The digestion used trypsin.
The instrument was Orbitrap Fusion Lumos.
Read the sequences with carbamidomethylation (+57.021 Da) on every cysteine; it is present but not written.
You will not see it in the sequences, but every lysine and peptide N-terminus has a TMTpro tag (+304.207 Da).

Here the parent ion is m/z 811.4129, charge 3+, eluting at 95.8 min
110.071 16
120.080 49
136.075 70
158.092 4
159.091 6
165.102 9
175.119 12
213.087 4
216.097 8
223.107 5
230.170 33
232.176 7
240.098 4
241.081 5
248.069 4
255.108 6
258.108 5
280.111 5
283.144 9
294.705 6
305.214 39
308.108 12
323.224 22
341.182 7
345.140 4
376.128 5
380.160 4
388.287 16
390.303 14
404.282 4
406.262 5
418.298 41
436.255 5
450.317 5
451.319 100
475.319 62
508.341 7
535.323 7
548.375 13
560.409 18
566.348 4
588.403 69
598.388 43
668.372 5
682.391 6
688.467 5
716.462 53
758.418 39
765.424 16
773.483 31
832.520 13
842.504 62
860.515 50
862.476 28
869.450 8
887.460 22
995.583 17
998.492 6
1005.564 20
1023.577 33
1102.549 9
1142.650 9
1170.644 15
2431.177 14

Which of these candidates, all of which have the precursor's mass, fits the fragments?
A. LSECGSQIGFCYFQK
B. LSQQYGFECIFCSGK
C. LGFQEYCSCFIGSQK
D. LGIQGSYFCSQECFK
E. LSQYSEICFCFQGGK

Option D.

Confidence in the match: 0.99
Peaks accounted for: y1 = 451.32, imm. Y = 136.08, b3 = 588.40, b2 = 475.32, b6-H2O = 842.50, b4 = 716.46, b6 = 860.52, imm. F = 120.08, y2 = 598.39, b1 = 418.30, y3 = 758.42, whole tag = 305.21, b7 = 1023.58, b5 = 773.48, y4 = 887.46, b7-H2O = 1005.56, a3 = 560.41, a7 = 995.58, b8 = 1170.64, a1 = 390.30, a6 = 832.52, int. FC = 308.11, a8 = 1142.65, y6 = 1102.55, int. SQ = 216.10, y4-H2O = 869.45, y5-NH3 = 998.49, int. FC-CO = 280.11, int. QE = 258.11, int. CSQ = 376.13, a4 = 688.47, int. QE-H2O = 240.10, int. SQE = 345.14, int. CS = 248.07